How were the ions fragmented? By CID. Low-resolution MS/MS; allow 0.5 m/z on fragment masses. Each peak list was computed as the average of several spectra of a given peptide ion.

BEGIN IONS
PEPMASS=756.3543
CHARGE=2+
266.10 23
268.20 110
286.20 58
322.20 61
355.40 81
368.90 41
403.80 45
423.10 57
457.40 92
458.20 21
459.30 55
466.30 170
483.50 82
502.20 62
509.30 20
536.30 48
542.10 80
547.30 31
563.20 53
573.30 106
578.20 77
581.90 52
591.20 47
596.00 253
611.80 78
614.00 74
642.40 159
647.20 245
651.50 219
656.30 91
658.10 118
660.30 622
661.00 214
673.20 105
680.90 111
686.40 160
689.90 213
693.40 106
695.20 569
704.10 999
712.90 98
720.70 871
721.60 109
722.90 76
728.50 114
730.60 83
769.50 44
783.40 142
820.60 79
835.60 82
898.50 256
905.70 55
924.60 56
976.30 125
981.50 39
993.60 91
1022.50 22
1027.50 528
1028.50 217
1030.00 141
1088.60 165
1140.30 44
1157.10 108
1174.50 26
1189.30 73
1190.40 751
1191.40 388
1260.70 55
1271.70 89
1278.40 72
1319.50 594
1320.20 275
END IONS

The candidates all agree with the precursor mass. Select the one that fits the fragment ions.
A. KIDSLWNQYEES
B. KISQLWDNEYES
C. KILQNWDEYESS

C, namely KILQNWDEYESS. Ion matches (b and y): 2 for A, 2 for B and 13 for C.

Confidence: very strong
Annotation: 322.20 y3; 614.00 y5; 355.40 b3; 483.50 b4; 783.40 b6; 898.50 b7; 1027.50 b8; 1190.40 b9; 1319.50 b10; 660.30 b10(2+); 704.10 b11(2+); 1140.30 y9-17; 466.30 b4-17; 596.00 b9(2+) or y5-18; 1028.50 b8 isotope; 1191.40 b9 isotope